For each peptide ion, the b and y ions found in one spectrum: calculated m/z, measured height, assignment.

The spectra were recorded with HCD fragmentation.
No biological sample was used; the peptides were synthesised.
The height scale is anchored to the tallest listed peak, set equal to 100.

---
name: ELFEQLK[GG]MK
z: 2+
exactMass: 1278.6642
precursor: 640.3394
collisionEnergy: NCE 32
masses: [1037.545, 890.476, 761.434, 633.375, 520.291, 519.276, 278.153, 243.134, 147.113]
heights: [100, 90, 72, 62, 59, 16, 36, 61, 41]
ion: ["y7", "y6", "y5", "y4", "y3", "y7++", "y2", "b2", "y1"]

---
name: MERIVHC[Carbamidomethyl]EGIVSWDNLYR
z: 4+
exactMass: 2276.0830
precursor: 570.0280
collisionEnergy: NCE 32
masses: [1225.582, 1112.498, 953.448, 913.919, 866.416, 856.898, 766.403, 706.345, 680.336, 662.829, 629.344, 613.294, 565.309, 556.752, 533.259, 530.276, 528.242, 471.232, 463.720, 451.266, 433.711, 417.191, 383.705, 371.504, 338.182, 175.119]
heights: [2, 4, 9, 3, 11, 6, 16, 19, 50, 24, 12, 66, 47, 100, 1, 2, 16, 2, 6, 18, 2, 3, 3, 1, 28, 15]
ion: ["b10", "b9", "y7", "b15++", "y6", "b14++", "b6", "b12++", "y5", "b11++", "b5", "b10++", "y4", "b9++", "b13+++", "b4", "b8++", "b12+++", "b7++", "y3", "y6++", "b3", "b6++", "b9+++", "y2", "y1"]

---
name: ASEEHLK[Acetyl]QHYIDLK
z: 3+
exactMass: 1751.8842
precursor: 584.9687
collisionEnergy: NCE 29
masses: [1102.528, 965.469, 841.431, 837.410, 803.897, 797.915, 788.430, 747.355, 733.394, 689.841, 668.872, 667.305, 651.371, 633.299, 600.343, 554.221, 551.767, 543.801, 488.308, 394.719, 375.224, 260.197, 159.076, 147.113]
heights: [2, 5, 12, 7, 12, 11, 7, 100, 12, 7, 22, 5, 7, 16, 7, 5, 15, 5, 4, 1, 2, 52, 7, 23]
ion: ["b9", "b8", "y13++", "b7", "b13++", "y12++", "y6", "b12++", "y11++", "b11++", "y10++", "b6", "y5", "b10++", "y9++", "b5", "b9++", "y8++", "y4", "y6++", "y3", "y2", "b2", "y1"]

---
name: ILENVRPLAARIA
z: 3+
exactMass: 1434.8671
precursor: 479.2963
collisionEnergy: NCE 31
masses: [711.451, 661.899, 605.357, 540.835, 483.814, 434.280, 227.175, 203.139]
heights: [5, 66, 100, 18, 3, 2, 7, 1]
ion: ["y7", "y12++", "y11++", "y10++", "y9++", "y8++", "b2", "y2"]

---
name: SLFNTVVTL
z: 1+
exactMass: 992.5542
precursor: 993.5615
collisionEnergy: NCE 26
masses: [862.467, 761.419, 662.351, 563.282, 462.235, 348.192, 332.218, 233.150, 201.123]
heights: [23, 50, 100, 70, 27, 14, 7, 5, 18]
ion: ["b8", "b7", "b6", "b5", "b4", "b3", "y3", "y2", "b2"]